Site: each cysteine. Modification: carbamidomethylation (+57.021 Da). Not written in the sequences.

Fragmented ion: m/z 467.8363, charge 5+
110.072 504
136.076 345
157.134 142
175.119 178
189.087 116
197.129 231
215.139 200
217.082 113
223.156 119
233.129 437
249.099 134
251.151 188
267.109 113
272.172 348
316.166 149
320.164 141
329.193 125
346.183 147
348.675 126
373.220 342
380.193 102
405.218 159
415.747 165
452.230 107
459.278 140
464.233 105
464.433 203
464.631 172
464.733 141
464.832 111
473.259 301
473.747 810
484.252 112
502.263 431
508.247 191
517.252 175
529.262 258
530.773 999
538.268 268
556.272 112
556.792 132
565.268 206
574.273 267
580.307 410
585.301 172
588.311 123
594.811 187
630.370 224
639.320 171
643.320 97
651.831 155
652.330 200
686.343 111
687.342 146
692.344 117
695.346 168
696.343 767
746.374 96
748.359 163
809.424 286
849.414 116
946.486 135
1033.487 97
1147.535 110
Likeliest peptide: PYTRPTETSNLEHLGHETPR (99%)
Mods: none
Error: +4.2 ppm
Bonds covered: 12 of 19
From protein: N-acetylglucosamine-1-phosphotransferase subunit gamma (GNPTG, Q9UJJ9)
Residues: 269-288
Protein's organism: Homo sapiens
Precursor neutral mass: 2334.145 Da
Identified fragments: y8²⁺ at 473.747 | y6 at 696.343 | imm H at 110.072 | a2 at 233.129 | y4 at 502.263 | y2 at 272.172 | imm Y at 136.076 | y3 at 373.220 | y7 at 809.424 | y9²⁺ at 538.268 | b10²⁺ at 574.273 | y9-H2O²⁺ at 529.262 | b10-H2O²⁺ at 565.268 | parent-NH3⁵⁺ at 464.433 | y11²⁺ M+1 at 652.330 | b9-H2O²⁺ at 508.247 | HL internal at 251.151 | y10²⁺ at 594.811 | y1 at 175.119 | b9²⁺ at 517.252 | parent-NH3⁵⁺ M+1 at 464.631 | y5 at 639.320 | y7²⁺ at 405.218 | y11²⁺ at 651.831 | y8³⁺ at 316.166 | y5²⁺ at 320.164 | b8-H2O²⁺ at 464.733 | y8 at 946.486 | EH-H2O internal at 249.099 | y6²⁺ at 348.675 | HL-CO internal at 223.156 | y18³⁺ at 692.344 | TS internal at 189.087 | EH internal at 267.109 | y4-H2O at 484.252 | parent-NH3⁵⁺ M+2 at 464.832 | b10 at 1147.535 | parent-H2O⁵⁺ at 464.233 | LEH internal at 380.193 | y11-NH3²⁺ at 643.320 | b9 at 1033.487

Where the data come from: The sample was taken from Homo sapiens. Fragmentation mode: HCD.